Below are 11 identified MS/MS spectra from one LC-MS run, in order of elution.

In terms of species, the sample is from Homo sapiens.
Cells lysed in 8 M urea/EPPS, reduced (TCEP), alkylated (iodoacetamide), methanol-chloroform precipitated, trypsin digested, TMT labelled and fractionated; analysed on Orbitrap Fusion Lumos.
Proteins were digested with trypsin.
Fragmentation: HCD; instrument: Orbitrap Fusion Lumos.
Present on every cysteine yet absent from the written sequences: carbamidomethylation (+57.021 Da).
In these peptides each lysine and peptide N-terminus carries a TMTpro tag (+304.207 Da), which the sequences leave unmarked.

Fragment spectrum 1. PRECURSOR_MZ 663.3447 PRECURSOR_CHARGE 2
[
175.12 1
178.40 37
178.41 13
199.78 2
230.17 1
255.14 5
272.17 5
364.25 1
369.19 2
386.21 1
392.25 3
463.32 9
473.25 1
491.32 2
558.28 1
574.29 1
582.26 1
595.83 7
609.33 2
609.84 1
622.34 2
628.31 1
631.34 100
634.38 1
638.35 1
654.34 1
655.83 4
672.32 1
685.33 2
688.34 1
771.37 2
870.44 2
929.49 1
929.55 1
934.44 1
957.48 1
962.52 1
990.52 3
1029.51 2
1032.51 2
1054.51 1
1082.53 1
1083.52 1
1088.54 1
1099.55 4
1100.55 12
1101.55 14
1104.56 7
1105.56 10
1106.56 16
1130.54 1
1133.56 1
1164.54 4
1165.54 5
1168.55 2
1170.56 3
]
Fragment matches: 175.12 -> y1, 255.14 -> y2-17, 272.17 -> y2, 364.25 -> a1, 369.19 -> y3-17, 386.21 -> y3, 392.25 -> b1, 463.32 -> a2, 473.25 -> y4, 491.32 -> b2, 574.29 -> y5, 631.34 -> precursor-64^2, 638.35 -> b3, 654.34 -> precursor-18^2, 688.34 -> y6, 771.37 -> y7-64, 870.44 -> y8-64, 934.44 -> y8, 990.52 -> b7-64, 1054.51 -> b7, 1133.56 -> b8-18
Shortlist:
  SVM(+15.99)NTSNPR (confidence 90%)
Formula: C47[13C]7H93N15[15N]2O19S | Theoretical neutral mass: 1324.6730 Da

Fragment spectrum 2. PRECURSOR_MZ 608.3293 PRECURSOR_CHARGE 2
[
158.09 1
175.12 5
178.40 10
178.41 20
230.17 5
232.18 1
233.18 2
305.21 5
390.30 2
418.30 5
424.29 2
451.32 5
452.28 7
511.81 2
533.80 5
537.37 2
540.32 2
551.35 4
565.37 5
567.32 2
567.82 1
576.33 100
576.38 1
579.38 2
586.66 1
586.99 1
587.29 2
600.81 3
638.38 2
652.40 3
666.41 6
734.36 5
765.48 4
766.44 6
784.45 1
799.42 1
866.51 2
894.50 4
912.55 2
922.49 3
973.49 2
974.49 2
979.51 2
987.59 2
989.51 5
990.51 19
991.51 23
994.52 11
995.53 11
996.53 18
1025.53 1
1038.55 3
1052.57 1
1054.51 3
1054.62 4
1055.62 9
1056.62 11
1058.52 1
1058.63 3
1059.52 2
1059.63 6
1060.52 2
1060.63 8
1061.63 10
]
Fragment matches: 158.09 -> y1-17, 175.12 -> y1, 305.21 -> whole tag, 390.30 -> a1, 418.30 -> b1, 537.37 -> a2, 565.37 -> b2, 576.33 -> precursor-64^2, 587.29 -> y5-64, 652.40 -> b3, 734.36 -> y6-64, 766.44 -> b4, 866.51 -> a5, 894.50 -> b5
Shortlist:
  LFSNQM(+15.99)R (confidence 90%)
Formula: C46[13C]7H87N13[15N]2O15S | Theoretical neutral mass: 1214.6402 Da

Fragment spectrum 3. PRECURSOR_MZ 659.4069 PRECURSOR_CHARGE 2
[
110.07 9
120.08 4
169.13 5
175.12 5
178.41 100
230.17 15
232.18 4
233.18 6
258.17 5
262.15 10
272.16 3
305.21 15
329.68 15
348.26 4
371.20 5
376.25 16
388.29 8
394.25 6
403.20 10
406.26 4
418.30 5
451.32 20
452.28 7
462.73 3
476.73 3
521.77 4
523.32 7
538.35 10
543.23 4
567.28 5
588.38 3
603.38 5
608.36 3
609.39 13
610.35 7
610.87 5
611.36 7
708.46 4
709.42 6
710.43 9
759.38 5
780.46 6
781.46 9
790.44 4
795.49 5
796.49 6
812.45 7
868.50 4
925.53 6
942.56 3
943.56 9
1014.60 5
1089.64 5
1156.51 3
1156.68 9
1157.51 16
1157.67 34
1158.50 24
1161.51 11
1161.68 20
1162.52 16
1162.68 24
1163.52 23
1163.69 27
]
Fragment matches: 120.08 -> immonium F, 305.21 -> whole tag, 348.26 -> a1, 376.25 -> b1, 451.32 -> y1, 523.32 -> b2, 538.35 -> y2, 609.39 -> y3, 610.35 -> b3, 708.46 -> y4, 709.42 -> b4, 780.46 -> b5, 795.49 -> y5, 925.53 -> y6-17, 942.56 -> y6
Shortlist:
  AFSVASK (confidence 99%)
Formula: C48[13C]14H102N10[15N]4O16 | Theoretical neutral mass: 1316.7949 Da

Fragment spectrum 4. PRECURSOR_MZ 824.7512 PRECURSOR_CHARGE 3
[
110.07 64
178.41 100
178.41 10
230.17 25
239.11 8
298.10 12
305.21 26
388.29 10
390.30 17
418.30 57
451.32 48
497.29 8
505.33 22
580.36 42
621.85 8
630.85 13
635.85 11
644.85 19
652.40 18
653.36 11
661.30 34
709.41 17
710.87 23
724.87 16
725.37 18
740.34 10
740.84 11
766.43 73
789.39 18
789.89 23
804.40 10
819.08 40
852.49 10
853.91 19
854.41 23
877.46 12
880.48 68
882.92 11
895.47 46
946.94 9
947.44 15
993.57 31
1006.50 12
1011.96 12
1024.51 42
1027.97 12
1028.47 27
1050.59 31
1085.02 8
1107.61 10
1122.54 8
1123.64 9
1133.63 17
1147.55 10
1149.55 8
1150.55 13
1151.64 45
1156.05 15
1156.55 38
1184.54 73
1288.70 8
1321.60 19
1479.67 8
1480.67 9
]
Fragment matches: 110.07 -> immonium H, 239.11 -> internal-TH, 298.10 -> internal-HC, 305.21 -> whole tag, 390.30 -> a1, 418.30 -> b1, 451.32 -> y1, 505.33 -> b2, 580.36 -> y2, 635.85 -> b10-18^2, 644.85 -> b10^2, 652.40 -> b3, 661.30 -> y8^2, 709.41 -> b4, 724.87 -> b11^2, 725.37 -> b11^2 M+1, 740.34 -> y10^2, 740.84 -> y10^2 M+1, 789.39 -> b12^2, 789.89 -> b12^2 M+1, 819.08 -> precursor-17^3, 852.49 -> a6, 853.91 -> b13^2, 854.41 -> b13^2 M+1, 877.46 -> y5-18, 880.48 -> b6, 895.47 -> y5, 946.94 -> b15^2, 947.44 -> b15^2 M+1, 993.57 -> b7, 1006.50 -> y6-18, 1024.51 -> y6, 1027.97 -> y16^2, 1028.47 -> y16^2 M+1, 1050.59 -> b8, 1123.64 -> a9, 1133.63 -> b9-18, 1151.64 -> b9, 1184.54 -> y7, 1288.70 -> b10, 1321.60 -> y8, 1479.67 -> y10, 1480.67 -> y10 M+1
Shortlist:
  ISFGGNLGTHCEEGEEK (confidence 99%)
Formula: C93[13C]14H168N24[15N]4O36S | Theoretical neutral mass: 2471.2248 Da

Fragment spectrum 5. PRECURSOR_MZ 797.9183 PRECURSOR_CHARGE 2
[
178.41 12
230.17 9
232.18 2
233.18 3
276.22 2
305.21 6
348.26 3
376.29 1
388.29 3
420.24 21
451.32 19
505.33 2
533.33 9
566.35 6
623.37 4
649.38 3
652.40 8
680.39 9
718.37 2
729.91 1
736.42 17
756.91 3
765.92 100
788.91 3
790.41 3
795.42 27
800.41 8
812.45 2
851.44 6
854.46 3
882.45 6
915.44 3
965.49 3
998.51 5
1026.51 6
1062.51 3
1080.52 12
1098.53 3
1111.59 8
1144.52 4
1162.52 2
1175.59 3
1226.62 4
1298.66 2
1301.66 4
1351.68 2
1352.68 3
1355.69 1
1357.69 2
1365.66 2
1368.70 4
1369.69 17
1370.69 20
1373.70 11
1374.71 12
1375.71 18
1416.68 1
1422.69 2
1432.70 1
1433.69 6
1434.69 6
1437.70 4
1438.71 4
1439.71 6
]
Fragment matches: 305.21 -> whole tag, 420.24 -> b1, 451.32 -> y1, 505.33 -> a2, 533.33 -> b2, 566.35 -> y2, 649.38 -> y3-64, 652.40 -> a3, 680.39 -> b3, 736.42 -> y4-64, 765.92 -> precursor-64^2, 788.91 -> precursor-18^2, 795.42 -> b4, 800.41 -> y4, 851.44 -> y5-64, 854.46 -> a5, 882.45 -> b5, 915.44 -> y5, 965.49 -> b6-64, 998.51 -> y6-64, 1062.51 -> y6, 1080.52 -> b7-64, 1111.59 -> y7-64, 1144.52 -> b7, 1175.59 -> y7
Shortlist:
  DLFDSM(+15.99)DK (confidence 99%)
Formula: C57[13C]14H113N11[15N]4O23S | Theoretical neutral mass: 1593.8206 Da

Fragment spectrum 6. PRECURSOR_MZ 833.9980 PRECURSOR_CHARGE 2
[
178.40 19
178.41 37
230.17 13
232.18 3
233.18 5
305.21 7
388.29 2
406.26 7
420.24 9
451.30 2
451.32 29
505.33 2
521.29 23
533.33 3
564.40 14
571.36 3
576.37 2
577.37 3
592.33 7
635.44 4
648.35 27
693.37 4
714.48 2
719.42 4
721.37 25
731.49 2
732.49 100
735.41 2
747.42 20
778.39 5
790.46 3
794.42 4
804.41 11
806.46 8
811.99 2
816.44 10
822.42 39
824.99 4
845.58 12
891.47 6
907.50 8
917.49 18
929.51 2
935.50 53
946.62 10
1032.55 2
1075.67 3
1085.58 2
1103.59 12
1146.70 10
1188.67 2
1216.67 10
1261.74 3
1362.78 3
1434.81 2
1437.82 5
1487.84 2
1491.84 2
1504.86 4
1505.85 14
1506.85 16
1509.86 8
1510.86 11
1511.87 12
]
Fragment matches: 305.21 -> whole tag, 406.26 -> b1, 451.32 -> y1, 521.29 -> b2, 564.40 -> y2, 592.33 -> b3, 635.44 -> y3, 693.37 -> a4, 714.48 -> y4-18, 721.37 -> b4, 732.49 -> y4, 794.42 -> a5, 804.41 -> b5-18, 822.42 -> b5, 824.99 -> precursor-18^2, 845.58 -> y5, 907.50 -> a6, 917.49 -> b6-18, 935.50 -> b6, 946.62 -> y6, 1032.55 -> b7, 1075.67 -> y7, 1085.58 -> b8-18, 1103.59 -> b8, 1146.70 -> y8, 1188.67 -> a9, 1216.67 -> b9, 1261.74 -> y9
Shortlist:
  TDAETLPALK (confidence 99%)
Formula: C62[13C]14H129N13[15N]4O23 | Theoretical neutral mass: 1665.9798 Da

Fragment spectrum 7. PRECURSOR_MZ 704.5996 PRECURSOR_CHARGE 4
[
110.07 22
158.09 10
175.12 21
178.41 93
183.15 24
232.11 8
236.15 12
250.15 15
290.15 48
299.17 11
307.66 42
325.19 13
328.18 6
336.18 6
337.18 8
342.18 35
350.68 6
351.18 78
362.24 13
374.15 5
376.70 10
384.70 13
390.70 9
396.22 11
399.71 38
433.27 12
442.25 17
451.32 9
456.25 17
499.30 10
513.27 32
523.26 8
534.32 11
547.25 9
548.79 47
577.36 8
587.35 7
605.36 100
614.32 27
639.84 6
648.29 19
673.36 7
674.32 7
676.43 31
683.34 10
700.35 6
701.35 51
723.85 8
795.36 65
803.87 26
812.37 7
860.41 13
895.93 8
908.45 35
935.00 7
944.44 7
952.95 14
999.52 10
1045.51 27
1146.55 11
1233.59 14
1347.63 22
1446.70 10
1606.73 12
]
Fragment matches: 110.07 -> immonium H, 158.09 -> y1-17, 175.12 -> y1, 250.15 -> b2^2, 290.15 -> y2, 299.17 -> internal-INA, 307.66 -> b3^2, 325.19 -> internal-PIN, 342.18 -> b4-18^2, 351.18 -> b4^2, 362.24 -> b1, 374.15 -> internal-CVN, 390.70 -> b5-18^2, 396.22 -> internal-PINA, 399.71 -> b5^2, 456.25 -> b6^2, 499.30 -> b2, 513.27 -> b7^2, 523.26 -> y9^2, 547.25 -> y5, 548.79 -> b8^2, 614.32 -> b3, 648.29 -> y6, 673.36 -> a4, 674.32 -> y12^2, 683.34 -> b4-18, 700.35 -> precursor-17^4, 701.35 -> b4, 723.85 -> y13^2, 795.36 -> y7, 803.87 -> y14^2, 860.41 -> y15^2, 895.93 -> y16^2, 908.45 -> y8, 944.44 -> y17-17^2, 952.95 -> y17^2, 1045.51 -> y9, 1146.55 -> y10, 1233.59 -> y11, 1347.63 -> y12, 1446.70 -> y13, 1606.73 -> y14
Shortlist:
  GHDSPINAICVNSTHIFTAADDR (confidence 99%)
Formula: C113[13C]7H188N34[15N]2O40S | Theoretical neutral mass: 2814.3680 Da

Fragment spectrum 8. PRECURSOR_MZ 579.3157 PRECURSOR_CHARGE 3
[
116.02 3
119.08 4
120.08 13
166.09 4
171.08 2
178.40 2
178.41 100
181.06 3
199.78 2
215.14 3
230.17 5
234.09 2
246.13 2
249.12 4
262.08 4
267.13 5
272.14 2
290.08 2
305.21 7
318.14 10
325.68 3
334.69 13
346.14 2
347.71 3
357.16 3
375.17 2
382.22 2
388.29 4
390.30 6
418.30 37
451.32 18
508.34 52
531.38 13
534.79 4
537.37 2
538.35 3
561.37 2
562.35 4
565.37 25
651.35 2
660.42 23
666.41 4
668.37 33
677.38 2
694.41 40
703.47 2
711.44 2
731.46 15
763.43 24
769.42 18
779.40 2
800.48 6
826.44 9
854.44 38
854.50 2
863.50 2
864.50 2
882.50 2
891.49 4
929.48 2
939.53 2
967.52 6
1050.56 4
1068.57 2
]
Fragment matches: 120.08 -> immonium F, 215.14 -> internal-LT, 234.09 -> internal-TC-28, 262.08 -> internal-TC, 290.08 -> internal-EC, 305.21 -> whole tag, 334.69 -> y3^2, 357.16 -> internal-CLT-18, 375.17 -> internal-CLT, 390.30 -> a1, 418.30 -> b1, 451.32 -> y1, 508.34 -> y2, 537.37 -> a2, 565.37 -> b2, 651.35 -> y3-17, 666.41 -> a3, 668.37 -> y3, 694.41 -> b3, 769.42 -> y4, 826.44 -> a4, 854.44 -> b4, 864.50 -> y5-18, 882.50 -> y5, 939.53 -> a5, 967.52 -> b5, 1050.56 -> b6-18, 1068.57 -> b6
Shortlist:
  LFECLTCGK (confidence 99%)
Formula: C64[13C]14H128N14[15N]4O21S2 | Theoretical neutral mass: 1734.9294 Da

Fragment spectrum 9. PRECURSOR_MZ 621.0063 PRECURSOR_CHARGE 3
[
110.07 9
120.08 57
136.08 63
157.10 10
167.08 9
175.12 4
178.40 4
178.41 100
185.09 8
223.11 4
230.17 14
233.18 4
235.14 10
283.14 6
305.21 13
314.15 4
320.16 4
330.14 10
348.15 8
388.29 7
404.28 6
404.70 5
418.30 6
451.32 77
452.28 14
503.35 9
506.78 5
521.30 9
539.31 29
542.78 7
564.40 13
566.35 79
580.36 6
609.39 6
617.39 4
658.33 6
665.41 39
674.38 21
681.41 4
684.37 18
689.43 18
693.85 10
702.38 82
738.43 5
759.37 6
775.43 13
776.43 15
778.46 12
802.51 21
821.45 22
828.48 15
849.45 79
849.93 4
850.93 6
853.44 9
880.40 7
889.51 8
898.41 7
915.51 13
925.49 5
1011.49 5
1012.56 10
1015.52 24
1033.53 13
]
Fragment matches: 120.08 -> immonium F, 136.08 -> immonium Y, 157.10 -> internal-PS-28, 167.08 -> internal-PS-18, 185.09 -> internal-PS, 305.21 -> whole tag, 330.14 -> internal-PSY-18, 348.15 -> internal-PSY, 451.32 -> y1, 452.28 -> b1, 506.78 -> y6^2, 521.30 -> b2-18, 539.31 -> b2, 566.35 -> y2, 665.41 -> y3, 674.38 -> a3, 684.37 -> b3-18, 702.38 -> b3, 821.45 -> a4, 828.48 -> y4, 849.45 -> b4, 915.51 -> y5, 1012.56 -> y6, 1015.52 -> b6-18, 1033.53 -> b6
Shortlist:
  FSYFPSYVDK (confidence 99%)
Formula: C78[13C]14H131N13[15N]4O23 | Theoretical neutral mass: 1859.9955 Da

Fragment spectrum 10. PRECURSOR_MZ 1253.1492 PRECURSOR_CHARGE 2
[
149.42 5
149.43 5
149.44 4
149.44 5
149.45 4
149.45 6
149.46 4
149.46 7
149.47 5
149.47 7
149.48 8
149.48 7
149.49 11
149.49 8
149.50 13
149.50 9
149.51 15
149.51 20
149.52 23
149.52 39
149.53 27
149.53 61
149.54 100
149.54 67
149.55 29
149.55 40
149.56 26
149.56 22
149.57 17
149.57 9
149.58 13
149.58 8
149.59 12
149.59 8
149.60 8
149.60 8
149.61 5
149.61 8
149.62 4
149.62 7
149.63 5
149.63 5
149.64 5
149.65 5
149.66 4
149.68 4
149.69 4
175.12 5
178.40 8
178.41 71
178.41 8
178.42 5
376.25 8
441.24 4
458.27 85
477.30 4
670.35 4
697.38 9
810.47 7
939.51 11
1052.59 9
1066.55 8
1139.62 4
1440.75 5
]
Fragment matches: 175.12 -> y1, 376.25 -> b1, 441.24 -> y4-17, 458.27 -> y4, 477.30 -> b2, 670.35 -> y6, 697.38 -> b4, 810.47 -> b5, 939.51 -> b6, 1052.59 -> b7, 1066.55 -> y10, 1139.62 -> b8
Shortlist:
  ATGYLELSNWPEVAPDPSVR (confidence 99%)
Formula: C107[13C]7H174N26[15N]2O35 | Theoretical neutral mass: 2504.2872 Da

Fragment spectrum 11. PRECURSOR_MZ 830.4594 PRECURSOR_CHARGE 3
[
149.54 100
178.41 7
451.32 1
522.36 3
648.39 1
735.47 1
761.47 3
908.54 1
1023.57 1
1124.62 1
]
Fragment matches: 451.32 -> y1, 522.36 -> y2, 648.39 -> b3, 735.47 -> y4, 761.47 -> b4, 908.54 -> b5, 1023.57 -> b6, 1124.62 -> b7
Shortlist:
  TELLFDTIDSSEVNVAK (confidence 90%)
Formula: C98[13C]14H183N21[15N]4O37 | Theoretical neutral mass: 2488.3558 Da